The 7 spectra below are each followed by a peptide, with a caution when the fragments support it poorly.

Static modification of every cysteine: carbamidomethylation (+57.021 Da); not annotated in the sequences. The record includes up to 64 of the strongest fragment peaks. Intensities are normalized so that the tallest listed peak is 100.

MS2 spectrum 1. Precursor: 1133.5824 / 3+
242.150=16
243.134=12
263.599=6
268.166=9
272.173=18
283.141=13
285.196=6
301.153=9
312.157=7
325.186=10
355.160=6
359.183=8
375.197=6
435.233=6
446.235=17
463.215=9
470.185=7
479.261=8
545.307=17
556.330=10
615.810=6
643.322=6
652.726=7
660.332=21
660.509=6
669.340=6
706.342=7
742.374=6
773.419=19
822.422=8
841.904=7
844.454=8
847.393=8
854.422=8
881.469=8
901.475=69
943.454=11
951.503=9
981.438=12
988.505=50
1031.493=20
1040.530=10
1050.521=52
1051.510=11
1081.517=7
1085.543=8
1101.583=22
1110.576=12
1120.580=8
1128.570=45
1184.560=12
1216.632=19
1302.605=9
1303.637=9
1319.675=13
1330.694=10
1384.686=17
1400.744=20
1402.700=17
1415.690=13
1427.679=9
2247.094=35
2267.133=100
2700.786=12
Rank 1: LQPAGEDFTATASLPVAGATVALDLSGAIDVAAER via the M+1 peak - 90%
Matched peaks:
242.150=16 (b2)
243.134=12 (?)
263.599=6 (?)
268.166=9 (internal-PVA)
272.173=18 (?)
283.141=13 (?)
285.196=6 (?)
301.153=9 (internal-AGAT)
312.157=7 (?)
325.186=10 (internal-PVAG)
355.160=6 (internal-PAGE)
359.183=8 (?)
375.197=6 (y3)
435.233=6 (?)
446.235=17 (y4)
463.215=9 (?)
470.185=7 (internal-PAGED)
479.261=8 (?)
545.307=17 (y5)
556.330=10 (?)
615.810=6 (?)
643.322=6 (?)
652.726=7 (?)
660.332=21 (y6)
660.509=6 (?)
669.340=6 (?)
706.342=7 (?)
742.374=6 (?)
773.419=19 (y7)
822.422=8 (?)
841.904=7 (?)
844.454=8 (y8)
847.393=8 (?)
854.422=8 (?)
881.469=8 (?)
901.475=69 (y9)
943.454=11 (?)
951.503=9 (?)
981.438=12 (?)
988.505=50 (y10)
1031.493=20 (?)
1040.530=10 (?)
1050.521=52 (?)
1051.510=11 (?)
1081.517=7 (?)
1085.543=8 (?)
1101.583=22 (y11)
1110.576=12 (?)
1120.580=8 (?)
1128.570=45 (?)
1184.560=12 (b12-18)
1216.632=19 (y12)
1302.605=9 (?)
1303.637=9 (?)
1319.675=13 (?)
1330.694=10 (?)
1384.686=17 (b14-18)
1400.744=20 (y14)
1402.700=17 (b14)
1415.690=13 (?)
1427.679=9 (?)
2247.094=35 (?)
2267.133=100 (?)
2700.786=12 (?)

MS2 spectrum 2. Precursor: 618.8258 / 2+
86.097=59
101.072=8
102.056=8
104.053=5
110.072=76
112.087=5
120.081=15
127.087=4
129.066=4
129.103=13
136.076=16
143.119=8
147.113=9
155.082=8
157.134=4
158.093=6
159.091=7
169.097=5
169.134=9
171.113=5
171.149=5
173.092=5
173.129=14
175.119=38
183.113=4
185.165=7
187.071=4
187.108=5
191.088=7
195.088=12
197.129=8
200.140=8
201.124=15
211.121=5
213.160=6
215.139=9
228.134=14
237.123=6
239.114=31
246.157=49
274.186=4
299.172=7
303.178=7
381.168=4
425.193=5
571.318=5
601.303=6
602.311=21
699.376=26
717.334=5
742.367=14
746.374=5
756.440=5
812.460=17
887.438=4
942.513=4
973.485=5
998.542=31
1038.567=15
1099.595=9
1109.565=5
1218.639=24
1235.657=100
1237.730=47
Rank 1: HTWLGAPIDAR - 99%
Matched peaks:
86.097=59 (imm L/I)
101.072=8 (internal-GA-28)
102.056=8 (?)
104.053=5 (?)
110.072=76 (imm H)
112.087=5 (imm R-17)
120.081=15 (?)
127.087=4 (?)
129.066=4 (internal-GA)
129.103=13 (?)
136.076=16 (?)
143.119=8 (internal-LG-28)
147.113=9 (?)
155.082=8 (?)
157.134=4 (?)
158.093=6 (y1-17)
159.091=7 (imm W)
169.097=5 (internal-AP)
169.134=9 (?)
171.113=5 (internal-LG)
171.149=5 (?)
173.092=5 (?)
173.129=14 (?)
175.119=38 (y1)
183.113=4 (?)
185.165=7 (?)
187.071=4 (internal-DA)
187.108=5 (?)
191.088=7 (?)
195.088=12 (?)
197.129=8 (?)
200.140=8 (?)
201.124=15 (?)
211.121=5 (a2)
213.160=6 (?)
215.139=9 (?)
228.134=14 (?)
237.123=6 (?)
239.114=31 (b2)
246.157=49 (y2)
274.186=4 (?)
299.172=7 (?)
303.178=7 (?)
381.168=4 (?)
425.193=5 (b3)
571.318=5 (y5)
601.303=6 (?)
602.311=21 (?)
699.376=26 (y7)
717.334=5 (?)
742.367=14 (?)
746.374=5 (?)
756.440=5 (?)
812.460=17 (y8)
887.438=4 (?)
942.513=4 (?)
973.485=5 (b9-18)
998.542=31 (y9)
1038.567=15 (?)
1099.595=9 (y10)
1109.565=5 (?)
1218.639=24 (?)
1235.657=100 (?)
1237.730=47 (?)

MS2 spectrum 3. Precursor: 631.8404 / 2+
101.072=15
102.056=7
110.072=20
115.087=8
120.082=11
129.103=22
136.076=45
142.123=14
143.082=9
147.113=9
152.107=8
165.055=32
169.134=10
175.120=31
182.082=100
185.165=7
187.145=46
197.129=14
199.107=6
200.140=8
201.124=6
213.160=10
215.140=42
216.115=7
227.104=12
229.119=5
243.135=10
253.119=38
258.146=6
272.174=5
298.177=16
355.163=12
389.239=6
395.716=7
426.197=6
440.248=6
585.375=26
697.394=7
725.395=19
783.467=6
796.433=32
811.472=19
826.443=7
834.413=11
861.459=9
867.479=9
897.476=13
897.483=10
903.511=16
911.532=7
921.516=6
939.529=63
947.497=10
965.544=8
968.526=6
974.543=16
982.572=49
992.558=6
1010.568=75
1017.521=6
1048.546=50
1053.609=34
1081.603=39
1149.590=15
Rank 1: LTTLRPEQAAY - 99%
Matched peaks:
101.072=15 (imm Q)
102.056=7 (imm E)
110.072=20 (?)
115.087=8 (internal-AA-28)
120.082=11 (?)
129.103=22 (?)
136.076=45 (imm Y)
142.123=14 (?)
143.082=9 (internal-AA)
147.113=9 (?)
152.107=8 (?)
165.055=32 (?)
169.134=10 (?)
175.120=31 (?)
182.082=100 (y1)
185.165=7 (?)
187.145=46 (a2)
197.129=14 (b2-18)
199.107=6 (internal-PE-28)
200.140=8 (?)
201.124=6 (?)
213.160=10 (?)
215.140=42 (b2)
216.115=7 (?)
227.104=12 (internal-PE)
229.119=5 (?)
243.135=10 (?)
253.119=38 (y2)
258.146=6 (?)
272.174=5 (?)
298.177=16 (b3-18)
355.163=12 (internal-PEQ)
389.239=6 (?)
395.716=7 (?)
426.197=6 (internal-PEQA)
440.248=6 (?)
585.375=26 (b5)
697.394=7 (?)
725.395=19 (?)
783.467=6 (?)
796.433=32 (?)
811.472=19 (b7)
826.443=7 (?)
834.413=11 (y7)
861.459=9 (?)
867.479=9 (?)
897.476=13 (?)
897.483=10 (?)
903.511=16 (?)
911.532=7 (a8)
921.516=6 (b8-18)
939.529=63 (b8)
947.497=10 (y8)
965.544=8 (?)
968.526=6 (?)
974.543=16 (?)
982.572=49 (a9)
992.558=6 (b9-18)
1010.568=75 (b9)
1017.521=6 (?)
1048.546=50 (y9)
1053.609=34 (a10)
1081.603=39 (b10)
1149.590=15 (y10)

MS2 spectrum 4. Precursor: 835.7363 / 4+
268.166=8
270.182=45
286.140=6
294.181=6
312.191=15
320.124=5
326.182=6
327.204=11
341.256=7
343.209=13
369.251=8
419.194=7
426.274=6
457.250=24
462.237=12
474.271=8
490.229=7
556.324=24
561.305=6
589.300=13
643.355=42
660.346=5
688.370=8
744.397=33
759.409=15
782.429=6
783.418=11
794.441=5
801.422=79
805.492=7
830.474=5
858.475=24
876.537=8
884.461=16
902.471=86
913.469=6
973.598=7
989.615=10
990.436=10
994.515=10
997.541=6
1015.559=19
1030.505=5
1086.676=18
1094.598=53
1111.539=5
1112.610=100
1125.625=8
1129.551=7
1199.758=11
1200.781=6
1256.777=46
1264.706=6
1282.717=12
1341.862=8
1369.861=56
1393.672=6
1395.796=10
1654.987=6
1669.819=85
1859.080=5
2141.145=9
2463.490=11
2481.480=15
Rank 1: VAVVGFDGLPIGLALATVHLIGIPLTGTSVNPAR via the M+1 peak - 99%
Matched peaks:
268.166=8 (internal-GLP)
270.182=45 (b3)
286.140=6 (internal-DGL)
294.181=6 (internal-PLT-18)
312.191=15 (internal-PLT)
320.124=5 (internal-GFD)
326.182=6 (y3-17)
327.204=11 (internal-AVVG)
341.256=7 (a4)
343.209=13 (y3)
369.251=8 (b4)
419.194=7 (internal-VGFD)
426.274=6 (b5)
457.250=24 (y4)
462.237=12 (?)
474.271=8 (?)
490.229=7 (?)
556.324=24 (y5)
561.305=6 (?)
589.300=13 (?)
643.355=42 (y6)
660.346=5 (?)
688.370=8 (b7)
744.397=33 (y7)
759.409=15 (?)
782.429=6 (?)
783.418=11 (y8-18)
794.441=5 (?)
801.422=79 (y8)
805.492=7 (?)
830.474=5 (?)
858.475=24 (b9)
876.537=8 (?)
884.461=16 (y9-18)
902.471=86 (y9)
913.469=6 (?)
973.598=7 (?)
989.615=10 (?)
990.436=10 (?)
994.515=10 (?)
997.541=6 (y10-18)
1015.559=19 (y10)
1030.505=5 (?)
1086.676=18 (?)
1094.598=53 (y11-18)
1111.539=5 (?)
1112.610=100 (y11)
1125.625=8 (b12)
1129.551=7 (?)
1199.758=11 (?)
1200.781=6 (?)
1256.777=46 (?)
1264.706=6 (y13-18)
1282.717=12 (y13)
1341.862=8 (?)
1369.861=56 (?)
1393.672=6 (?)
1395.796=10 (y14)
1654.987=6 (?)
1669.819=85 (?)
1859.080=5 (?)
2141.145=9 (?)
2463.490=11 (y25-18)
2481.480=15 (y25)

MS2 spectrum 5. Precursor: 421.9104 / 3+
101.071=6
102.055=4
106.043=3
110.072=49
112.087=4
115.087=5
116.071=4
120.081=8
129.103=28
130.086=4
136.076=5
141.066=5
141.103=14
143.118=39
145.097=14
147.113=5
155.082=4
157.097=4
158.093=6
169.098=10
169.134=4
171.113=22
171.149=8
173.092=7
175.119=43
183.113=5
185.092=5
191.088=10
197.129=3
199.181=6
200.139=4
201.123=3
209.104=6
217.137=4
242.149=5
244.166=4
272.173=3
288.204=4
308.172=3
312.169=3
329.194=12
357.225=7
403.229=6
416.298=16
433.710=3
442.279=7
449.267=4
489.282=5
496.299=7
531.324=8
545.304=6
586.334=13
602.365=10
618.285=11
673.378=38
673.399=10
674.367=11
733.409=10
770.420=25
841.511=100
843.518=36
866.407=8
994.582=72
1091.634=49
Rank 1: TAPPVERPVAAR - 30%
Matched peaks:
101.071=6 (?)
102.055=4 (imm E)
106.043=3 (?)
110.072=49 (?)
112.087=4 (imm R-17)
115.087=5 (?)
116.071=4 (?)
120.081=8 (?)
129.103=28 (?)
130.086=4 (?)
136.076=5 (?)
141.066=5 (?)
141.103=14 (?)
143.118=39 (?)
145.097=14 (a2)
147.113=5 (?)
155.082=4 (b2-18)
157.097=4 (?)
158.093=6 (y1-17)
169.098=10 (?)
169.134=4 (?)
171.113=22 (?)
171.149=8 (?)
173.092=7 (b2)
175.119=43 (y1)
183.113=5 (?)
185.092=5 (?)
191.088=10 (?)
197.129=3 (?)
199.181=6 (?)
200.139=4 (?)
201.123=3 (?)
209.104=6 (?)
217.137=4 (?)
242.149=5 (a3)
244.166=4 (?)
272.173=3 (?)
288.204=4 (?)
308.172=3 (?)
312.169=3 (?)
329.194=12 (?)
357.225=7 (?)
403.229=6 (?)
416.298=16 (?)
433.710=3 (?)
442.279=7 (?)
449.267=4 (y8^2+)
489.282=5 (y9-17^2+)
496.299=7 (?)
531.324=8 (?)
545.304=6 (b11^2+)
586.334=13 (?)
602.365=10 (?)
618.285=11 (?)
673.378=38 (?)
673.399=10 (?)
674.367=11 (?)
733.409=10 (?)
770.420=25 (?)
841.511=100 (?)
843.518=36 (?)
866.407=8 (?)
994.582=72 (y9)
1091.634=49 (y10)

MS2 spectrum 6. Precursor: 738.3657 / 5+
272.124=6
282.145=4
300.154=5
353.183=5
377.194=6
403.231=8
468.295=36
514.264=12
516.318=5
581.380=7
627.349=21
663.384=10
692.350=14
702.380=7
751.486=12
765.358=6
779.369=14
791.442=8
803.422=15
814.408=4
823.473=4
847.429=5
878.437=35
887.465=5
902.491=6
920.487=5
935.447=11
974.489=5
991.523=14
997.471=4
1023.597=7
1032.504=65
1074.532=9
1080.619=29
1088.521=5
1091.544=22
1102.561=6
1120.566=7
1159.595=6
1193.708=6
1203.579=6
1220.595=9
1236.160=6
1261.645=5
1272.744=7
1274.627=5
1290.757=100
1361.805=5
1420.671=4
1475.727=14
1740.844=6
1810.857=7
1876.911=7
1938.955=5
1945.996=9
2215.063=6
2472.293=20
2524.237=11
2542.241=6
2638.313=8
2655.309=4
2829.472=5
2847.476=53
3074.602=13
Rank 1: RVEELPYSQTDFHHAKPIYETLPGWSEDITK via the M+1 peak - 90%
Matched peaks:
272.124=6 (?)
282.145=4 (?)
300.154=5 (?)
353.183=5 (?)
377.194=6 (?)
403.231=8 (?)
468.295=36 (?)
514.264=12 (b4)
516.318=5 (?)
581.380=7 (?)
627.349=21 (b5)
663.384=10 (?)
692.350=14 (y6)
702.380=7 (?)
751.486=12 (?)
765.358=6 (?)
779.369=14 (?)
791.442=8 (?)
803.422=15 (?)
814.408=4 (b20^3+)
823.473=4 (?)
847.429=5 (?)
878.437=35 (y7)
887.465=5 (b7)
902.491=6 (?)
920.487=5 (?)
935.447=11 (y8)
974.489=5 (b8)
991.523=14 (?)
997.471=4 (?)
1023.597=7 (?)
1032.504=65 (y9)
1074.532=9 (?)
1080.619=29 (?)
1088.521=5 (?)
1091.544=22 (?)
1102.561=6 (b9)
1120.566=7 (?)
1159.595=6 (?)
1193.708=6 (?)
1203.579=6 (?)
1220.595=9 (?)
1236.160=6 (?)
1261.645=5 (?)
1272.744=7 (?)
1274.627=5 (?)
1290.757=100 (?)
1361.805=5 (?)
1420.671=4 (?)
1475.727=14 (?)
1740.844=6 (?)
1810.857=7 (b15)
1876.911=7 (?)
1938.955=5 (b16)
1945.996=9 (?)
2215.063=6 (?)
2472.293=20 (?)
2524.237=11 (b21-18)
2542.241=6 (b21)
2638.313=8 (b22-17)
2655.309=4 (b22)
2829.472=5 (?)
2847.476=53 (?)
3074.602=13 (?)

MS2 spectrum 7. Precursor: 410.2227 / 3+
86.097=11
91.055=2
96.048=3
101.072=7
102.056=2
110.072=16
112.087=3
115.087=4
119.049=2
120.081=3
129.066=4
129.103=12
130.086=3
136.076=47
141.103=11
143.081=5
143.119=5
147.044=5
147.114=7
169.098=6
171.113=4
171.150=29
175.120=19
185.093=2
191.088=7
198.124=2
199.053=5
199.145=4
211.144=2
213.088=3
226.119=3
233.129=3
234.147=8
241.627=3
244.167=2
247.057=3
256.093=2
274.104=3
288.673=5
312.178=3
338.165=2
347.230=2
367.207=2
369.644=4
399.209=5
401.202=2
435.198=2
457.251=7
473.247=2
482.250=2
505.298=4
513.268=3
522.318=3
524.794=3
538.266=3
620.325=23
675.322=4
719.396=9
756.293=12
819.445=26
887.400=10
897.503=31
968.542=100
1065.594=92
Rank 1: YPAGQVRPQGR - 90%
Matched peaks:
86.097=11 (?)
91.055=2 (?)
96.048=3 (?)
101.072=7 (imm Q)
102.056=2 (?)
110.072=16 (?)
112.087=3 (imm R-17)
115.087=4 (?)
119.049=2 (?)
120.081=3 (?)
129.066=4 (internal-AG)
129.103=12 (?)
130.086=3 (?)
136.076=47 (imm Y)
141.103=11 (internal-PA-28)
143.081=5 (?)
143.119=5 (?)
147.044=5 (?)
147.114=7 (?)
169.098=6 (internal-PA)
171.113=4 (?)
171.150=29 (?)
175.120=19 (y1)
185.093=2 (?)
191.088=7 (?)
198.124=2 (internal-PQ-28)
199.053=5 (?)
199.145=4 (?)
211.144=2 (?)
213.088=3 (?)
226.119=3 (internal-PQ)
233.129=3 (a2)
234.147=8 (?)
241.627=3 (?)
244.167=2 (?)
247.057=3 (?)
256.093=2 (?)
274.104=3 (?)
288.673=5 (?)
312.178=3 (?)
338.165=2 (?)
347.230=2 (?)
367.207=2 (?)
369.644=4 (?)
399.209=5 (?)
401.202=2 (?)
435.198=2 (?)
457.251=7 (y4)
473.247=2 (?)
482.250=2 (?)
505.298=4 (?)
513.268=3 (?)
522.318=3 (?)
524.794=3 (?)
538.266=3 (?)
620.325=23 (?)
675.322=4 (?)
719.396=9 (?)
756.293=12 (?)
819.445=26 (?)
887.400=10 (?)
897.503=31 (y8)
968.542=100 (y9)
1065.594=92 (y10)

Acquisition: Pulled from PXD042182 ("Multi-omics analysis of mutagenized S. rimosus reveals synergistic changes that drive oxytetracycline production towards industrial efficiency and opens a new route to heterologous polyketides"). The sample was prepared from Streptomyces rimosus subsp. rimosus. Multi-omics comparison of wild-type Streptomyces rimosus with a classical-mutagenesis oxytetracycline hyperproducer, and a derivative in which the oxytetracycline cluster was deleted, grown in mannitol minimal medium. Label-free proteomes were taken during the oxytetracycline production phase (24 h) in biological triplicates. The runs here are MaxQuant peak-list partitions that each contain spectra from all samples. The sample was digested using trypsin. Measurements were performed with Q Exactive HF as the instrument. Multiply charged fragments may be listed at their singly charged m/z, since the data were charge-deconvoluted.